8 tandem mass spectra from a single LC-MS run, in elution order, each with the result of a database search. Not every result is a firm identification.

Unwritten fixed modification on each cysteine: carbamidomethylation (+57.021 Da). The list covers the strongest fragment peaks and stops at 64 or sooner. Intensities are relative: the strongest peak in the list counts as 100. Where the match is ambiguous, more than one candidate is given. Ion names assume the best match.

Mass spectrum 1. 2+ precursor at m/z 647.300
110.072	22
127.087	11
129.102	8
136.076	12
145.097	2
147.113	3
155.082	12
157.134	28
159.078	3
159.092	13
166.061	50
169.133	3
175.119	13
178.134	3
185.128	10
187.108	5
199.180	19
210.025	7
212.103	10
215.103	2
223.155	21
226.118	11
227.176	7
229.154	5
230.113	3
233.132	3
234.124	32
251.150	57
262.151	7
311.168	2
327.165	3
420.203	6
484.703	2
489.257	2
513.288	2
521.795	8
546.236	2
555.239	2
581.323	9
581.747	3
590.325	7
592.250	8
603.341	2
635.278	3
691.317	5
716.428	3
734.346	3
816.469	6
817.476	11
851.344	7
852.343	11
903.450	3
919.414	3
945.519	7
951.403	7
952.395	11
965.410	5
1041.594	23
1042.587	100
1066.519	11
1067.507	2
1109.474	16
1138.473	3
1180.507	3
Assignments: -
Rank 1: unassigned

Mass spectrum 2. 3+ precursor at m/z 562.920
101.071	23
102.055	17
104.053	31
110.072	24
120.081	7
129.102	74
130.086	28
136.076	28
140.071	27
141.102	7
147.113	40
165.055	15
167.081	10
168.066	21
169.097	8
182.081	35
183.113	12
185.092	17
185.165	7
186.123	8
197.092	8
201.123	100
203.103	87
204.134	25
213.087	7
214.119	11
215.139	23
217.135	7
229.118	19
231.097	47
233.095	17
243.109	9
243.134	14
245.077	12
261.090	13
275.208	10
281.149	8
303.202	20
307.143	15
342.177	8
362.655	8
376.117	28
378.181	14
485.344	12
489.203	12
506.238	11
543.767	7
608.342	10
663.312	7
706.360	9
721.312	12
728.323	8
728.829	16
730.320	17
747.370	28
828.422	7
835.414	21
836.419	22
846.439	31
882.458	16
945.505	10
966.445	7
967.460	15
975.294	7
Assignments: -
Rank 1: unassigned

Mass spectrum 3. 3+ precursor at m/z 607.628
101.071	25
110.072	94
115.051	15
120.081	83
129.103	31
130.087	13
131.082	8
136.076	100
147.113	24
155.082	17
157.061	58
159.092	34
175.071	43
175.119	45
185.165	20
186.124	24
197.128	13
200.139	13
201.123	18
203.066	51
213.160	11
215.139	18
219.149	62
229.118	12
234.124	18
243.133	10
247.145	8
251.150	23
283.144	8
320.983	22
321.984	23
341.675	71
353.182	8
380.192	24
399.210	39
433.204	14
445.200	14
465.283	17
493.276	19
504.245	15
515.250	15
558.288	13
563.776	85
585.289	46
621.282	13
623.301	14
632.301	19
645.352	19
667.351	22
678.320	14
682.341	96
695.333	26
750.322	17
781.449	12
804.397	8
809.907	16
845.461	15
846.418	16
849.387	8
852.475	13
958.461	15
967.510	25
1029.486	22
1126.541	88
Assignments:
175.12	y1
804.40	y6
958.46	y8
846.42	y14++
623.30	b11++
558.29	y4-H2O
101.07	imm(Q)
110.07	imm(H)
159.09	imm(W)
Rank 1: EPQHEELPGLDSQWR
P(correct): 50%

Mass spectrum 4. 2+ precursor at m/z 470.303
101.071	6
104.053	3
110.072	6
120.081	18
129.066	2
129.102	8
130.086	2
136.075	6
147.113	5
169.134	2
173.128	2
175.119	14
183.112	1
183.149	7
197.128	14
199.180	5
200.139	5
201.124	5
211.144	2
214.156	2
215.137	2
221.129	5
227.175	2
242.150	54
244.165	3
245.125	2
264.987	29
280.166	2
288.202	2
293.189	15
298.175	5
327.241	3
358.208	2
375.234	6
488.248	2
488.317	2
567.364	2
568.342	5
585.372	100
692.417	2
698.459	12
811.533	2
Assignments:
175.12	y1
288.20	y2
375.23	y3
488.32	y4
585.37	y5
293.19	y5++
698.46	y6
811.53	y7
129.07	b2
242.15	b3
358.21	y3-NH3
567.36	y5-H2O
568.34	y5-NH3
101.07	a2
214.16	a3
173.13	internal-LS-CO
183.11	internal-LS-H2O
183.15	internal-LP-CO
199.18	internal-LL-CO
201.12	internal-LS
211.14	internal-LP
227.18	internal-LL
280.17	internal-PLS-H2O
298.18	internal-PLS
Rank 1: GALLPLSIR
P(correct): 99%
Modifications: none
Theoretical neutral mass: 938.5913 Da
Bond coverage: 7 of 8

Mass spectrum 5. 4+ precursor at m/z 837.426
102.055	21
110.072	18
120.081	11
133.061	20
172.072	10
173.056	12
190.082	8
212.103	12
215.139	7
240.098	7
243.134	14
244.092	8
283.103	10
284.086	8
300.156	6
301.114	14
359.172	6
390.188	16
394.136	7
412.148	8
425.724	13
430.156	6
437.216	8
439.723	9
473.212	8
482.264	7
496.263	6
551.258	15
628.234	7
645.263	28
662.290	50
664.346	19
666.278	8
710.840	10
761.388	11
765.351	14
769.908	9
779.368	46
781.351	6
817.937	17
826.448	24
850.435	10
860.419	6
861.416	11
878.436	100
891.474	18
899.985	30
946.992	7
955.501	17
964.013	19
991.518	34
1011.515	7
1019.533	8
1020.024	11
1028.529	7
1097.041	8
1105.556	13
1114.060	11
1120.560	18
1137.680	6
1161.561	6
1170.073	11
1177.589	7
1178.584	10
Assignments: -
Rank 1: no confident match

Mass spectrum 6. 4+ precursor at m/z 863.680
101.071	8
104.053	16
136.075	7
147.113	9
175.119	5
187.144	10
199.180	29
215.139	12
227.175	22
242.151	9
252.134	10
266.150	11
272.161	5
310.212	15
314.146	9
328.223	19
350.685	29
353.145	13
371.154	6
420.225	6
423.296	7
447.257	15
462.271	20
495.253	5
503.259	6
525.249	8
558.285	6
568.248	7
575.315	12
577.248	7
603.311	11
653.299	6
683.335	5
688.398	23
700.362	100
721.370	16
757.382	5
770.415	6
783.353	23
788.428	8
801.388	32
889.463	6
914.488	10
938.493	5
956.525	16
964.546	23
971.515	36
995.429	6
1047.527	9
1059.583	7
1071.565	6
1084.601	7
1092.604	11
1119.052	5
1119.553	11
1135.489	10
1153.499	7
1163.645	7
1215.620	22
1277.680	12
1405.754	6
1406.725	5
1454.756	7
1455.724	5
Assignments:
175.12	y1
603.31	y5
700.36	y6
350.69	y6++
914.49	y8
971.52	y9
1084.60	y10
1454.76	y14
1119.05	y22++
525.25	b6
721.37	b8
889.46	b10
1047.53	b12
1215.62	b14
683.34	y6-NH3
1455.72	y30-NH3++
101.07	a2
252.13	internal-PPG
266.15	internal-PPA
272.16	internal-GTL
371.15	internal-PDGT
420.23	internal-PAPPG
462.27	internal-PPAPV
495.25	internal-PAGTPA
104.05	imm(M)
1119.55	y22++ iso1
Rank 1: GAMPPAPVPAGTPAPPGPATMMPDGTLGLTPPTTER
P(correct): 90%
Modifications: none
Theoretical neutral mass: 3450.6986 Da
Bond coverage: 12 of 35
Probably mixed in: IITITGTQDQIQNAQYLLQNSVK (3+), giving y1 147.11, b2 227.18, b3 328.22, y4 447.26, y5 575.32, y6 688.40, y8 964.55, b10 1071.57, y9 1092.60, y10 1163.65, y11 1277.68

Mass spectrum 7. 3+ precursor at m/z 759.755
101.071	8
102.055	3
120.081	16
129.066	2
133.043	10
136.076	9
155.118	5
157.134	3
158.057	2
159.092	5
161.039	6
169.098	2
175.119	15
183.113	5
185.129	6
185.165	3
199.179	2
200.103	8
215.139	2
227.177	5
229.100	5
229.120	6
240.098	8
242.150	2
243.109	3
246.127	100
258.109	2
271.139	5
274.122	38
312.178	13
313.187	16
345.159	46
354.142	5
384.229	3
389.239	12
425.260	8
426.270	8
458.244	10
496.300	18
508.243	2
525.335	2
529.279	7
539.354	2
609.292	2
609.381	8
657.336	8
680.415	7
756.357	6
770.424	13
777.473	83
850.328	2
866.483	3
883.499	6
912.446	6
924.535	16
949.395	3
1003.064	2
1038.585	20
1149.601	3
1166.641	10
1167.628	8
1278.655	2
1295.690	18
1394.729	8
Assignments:
175.12	y1
312.18	y2
425.26	y3
496.30	y4
609.38	y5
680.42	y6
777.47	y7
389.24	y7++
924.54	y8
1038.59	y9
1166.64	y10
1295.69	y11
1394.73	y12
274.12	b2
345.16	b3
458.24	b4
529.28	b5
657.34	b6
770.42	b7
883.50	b8
1149.60	y10-NH3
1278.66	y11-NH3
866.48	b8-NH3
133.04	a1
246.13	a2
157.13	internal-IA-CO
169.10	internal-PA
185.13	internal-IA
199.18	internal-LL-CO
200.10	internal-AQ
227.18	internal-LL
229.12	internal-VE
240.10	internal-EQ-H2O
242.15	internal-QL
243.11	internal-QN
258.11	internal-EQ
313.19	internal-LAQ
426.27	internal-LAQL
101.07	imm(Q)
102.06	imm(E)
120.08	imm(F)
Rank 1: CIALAQLLVEQNFPAIAIHR
P(correct): 99%
Modifications: only the fixed ones
Theoretical neutral mass: 2276.2463 Da
Bond coverage: 18 of 19

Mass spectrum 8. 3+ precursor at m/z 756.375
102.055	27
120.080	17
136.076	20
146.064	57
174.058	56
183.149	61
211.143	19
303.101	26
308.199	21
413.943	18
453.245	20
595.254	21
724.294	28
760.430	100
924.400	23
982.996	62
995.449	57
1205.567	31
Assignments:
595.25	y5
724.29	y6
924.40	y8
995.45	y9
1205.57	y11
983.00	y19++
174.06	b1
303.10	b2
146.06	a1
183.15	internal-PL-CO
211.14	internal-PL
453.25	internal-PVGAQ
102.06	imm(E)
Rank 1: (ac)-MEPPLPVGAQPLATVEGMEMK
P(correct): 90%
Modifications: acetylation on the N-terminus
Theoretical neutral mass: 2266.1047 Da
Bond coverage: 7 of 20

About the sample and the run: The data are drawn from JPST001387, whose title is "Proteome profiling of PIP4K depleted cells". Origin (species): Homo sapiens. The protease here was trypsin. The mass spectrometer used for acquisition was Q Exactive.